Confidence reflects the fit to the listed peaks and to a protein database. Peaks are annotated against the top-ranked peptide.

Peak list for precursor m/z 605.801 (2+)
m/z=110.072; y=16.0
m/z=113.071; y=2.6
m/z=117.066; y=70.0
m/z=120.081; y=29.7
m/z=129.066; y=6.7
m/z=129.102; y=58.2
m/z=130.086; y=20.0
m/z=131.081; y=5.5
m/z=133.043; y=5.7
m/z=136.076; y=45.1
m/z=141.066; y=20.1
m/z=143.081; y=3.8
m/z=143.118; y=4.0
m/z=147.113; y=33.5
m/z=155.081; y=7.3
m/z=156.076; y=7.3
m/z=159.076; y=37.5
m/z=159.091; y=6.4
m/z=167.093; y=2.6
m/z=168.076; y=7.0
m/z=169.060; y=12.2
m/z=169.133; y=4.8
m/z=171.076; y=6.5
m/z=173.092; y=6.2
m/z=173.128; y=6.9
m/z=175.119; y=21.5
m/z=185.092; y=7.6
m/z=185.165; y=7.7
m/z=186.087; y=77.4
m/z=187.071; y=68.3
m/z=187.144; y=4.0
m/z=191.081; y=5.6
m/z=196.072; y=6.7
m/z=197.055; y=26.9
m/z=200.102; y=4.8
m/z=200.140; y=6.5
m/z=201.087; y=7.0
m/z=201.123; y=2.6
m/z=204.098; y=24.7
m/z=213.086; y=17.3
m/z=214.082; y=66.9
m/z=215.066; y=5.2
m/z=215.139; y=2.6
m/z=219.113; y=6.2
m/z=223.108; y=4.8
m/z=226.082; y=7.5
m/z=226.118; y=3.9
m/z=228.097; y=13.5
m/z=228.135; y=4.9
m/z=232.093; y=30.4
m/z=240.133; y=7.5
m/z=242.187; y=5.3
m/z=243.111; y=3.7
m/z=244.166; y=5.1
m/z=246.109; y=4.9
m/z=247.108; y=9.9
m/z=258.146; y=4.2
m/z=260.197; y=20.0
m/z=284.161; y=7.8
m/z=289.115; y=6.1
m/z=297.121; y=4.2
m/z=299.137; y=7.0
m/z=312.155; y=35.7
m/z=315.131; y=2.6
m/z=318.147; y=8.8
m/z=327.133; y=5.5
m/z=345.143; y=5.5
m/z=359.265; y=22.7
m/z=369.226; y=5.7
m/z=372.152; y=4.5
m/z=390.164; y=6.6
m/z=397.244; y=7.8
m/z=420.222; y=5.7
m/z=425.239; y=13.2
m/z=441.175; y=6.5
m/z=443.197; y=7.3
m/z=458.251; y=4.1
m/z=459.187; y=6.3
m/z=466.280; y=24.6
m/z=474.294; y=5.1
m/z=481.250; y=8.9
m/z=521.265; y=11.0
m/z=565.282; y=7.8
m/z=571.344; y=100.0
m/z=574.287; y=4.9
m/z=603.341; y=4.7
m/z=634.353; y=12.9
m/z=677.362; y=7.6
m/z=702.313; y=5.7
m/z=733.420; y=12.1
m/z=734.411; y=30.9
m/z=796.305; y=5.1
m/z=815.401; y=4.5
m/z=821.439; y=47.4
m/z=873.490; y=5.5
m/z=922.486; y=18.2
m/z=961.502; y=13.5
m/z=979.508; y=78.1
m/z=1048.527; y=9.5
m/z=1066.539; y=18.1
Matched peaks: [(147.113, "y1 +K"), (260.197, "y2 +L"), (359.265, "y3 +V"), (474.294, "y4 +D"), (571.344, "y5 +P"), (734.411, "y6 +Y"), (821.439, "y7 +S"), (922.486, "y8 +T"), (979.508, "y9 +G"), (1066.539, "y10 +S"), (232.093, "b2 +[+57.0215]-SS"), (289.115, "b3 +G"), (390.164, "b4 +T"), (129.102, "y1-H2O"), (130.086, "y1-NH3"), (242.187, "y2-H2O"), (961.502, "y9-H2O"), (481.250, "y9-H2O++"), (1048.527, "y10-H2O"), (214.082, "b2-H2O"), (372.152, "b4-H2O"), (459.187, "b5-H2O"), (117.066, "a1"), (204.098, "a2"), (131.081, "internal-GT-CO"), (141.066, "internal-GT-H2O"), (159.076, "internal-GT"), (185.092, "internal-PD-CO"), (213.086, "internal-PD"), (228.097, "internal-SGT-H2O"), (246.109, "internal-SGT"), (312.155, "internal-PDV"), (425.239, "internal-PDVL"), (136.076, "immonium Y")]
Putative peptide: [+57.0215]-SSGTSYPDVLK (80%)

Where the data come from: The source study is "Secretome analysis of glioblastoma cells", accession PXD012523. Material from Homo sapiens was analysed. Conditions of this sample: strain: LN308 glioblastoma cell line; material: conditioned medium (secretome); medium: serum-free DMEM; extract: ethanol-precipitated proteins, tryptic digest. Enzymatic digestion was performed using trypsin. The spectra come from Q Exactive, and fragmentation was by HCD.